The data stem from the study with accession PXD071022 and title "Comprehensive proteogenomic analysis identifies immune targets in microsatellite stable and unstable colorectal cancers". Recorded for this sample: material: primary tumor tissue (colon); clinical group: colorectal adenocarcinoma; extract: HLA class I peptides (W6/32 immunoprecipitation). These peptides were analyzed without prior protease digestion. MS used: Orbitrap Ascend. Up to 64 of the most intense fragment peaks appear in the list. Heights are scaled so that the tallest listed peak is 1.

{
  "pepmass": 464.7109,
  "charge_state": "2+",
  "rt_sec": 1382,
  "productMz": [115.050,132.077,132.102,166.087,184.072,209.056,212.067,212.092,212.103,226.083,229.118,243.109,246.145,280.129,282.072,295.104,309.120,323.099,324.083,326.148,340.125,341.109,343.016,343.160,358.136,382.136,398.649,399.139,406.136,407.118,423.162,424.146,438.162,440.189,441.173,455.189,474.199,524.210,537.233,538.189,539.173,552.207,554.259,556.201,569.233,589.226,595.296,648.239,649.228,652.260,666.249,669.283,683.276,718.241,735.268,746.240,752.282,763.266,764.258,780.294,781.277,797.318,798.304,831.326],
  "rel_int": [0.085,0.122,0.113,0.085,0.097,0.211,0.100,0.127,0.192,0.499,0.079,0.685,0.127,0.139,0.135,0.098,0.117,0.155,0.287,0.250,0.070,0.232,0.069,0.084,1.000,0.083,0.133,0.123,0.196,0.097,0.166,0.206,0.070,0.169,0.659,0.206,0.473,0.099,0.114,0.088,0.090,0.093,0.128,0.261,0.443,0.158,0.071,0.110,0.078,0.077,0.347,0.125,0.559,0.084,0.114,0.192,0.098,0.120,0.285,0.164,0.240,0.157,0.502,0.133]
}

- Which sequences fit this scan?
  NQDPNNNL - 0.99

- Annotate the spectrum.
  b3 358.136
b2 243.109
internal-DPNN 441.173
b6 683.276
b2-NH3 226.083
b5 569.233
b6-NH3 666.249
internal-PNN 326.148
b3-NH3 341.109
b4 455.189
internal-PN 212.103
internal-PNNN 440.189
b7-NH3 780.294
b7 797.318
y5-NH3 554.259
y2 246.145
y6-NH3 669.283
y1 132.102
b5-NH3 552.207
y3-NH3 343.160
y2-NH3 229.118
b4-NH3 438.162
b3-H2O 340.125

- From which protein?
  Homocysteine-responsive endoplasmic reticulum-resident ubiquitin-like domain member 1 protein (HERPUD1, Q15011), residues 329 to 336.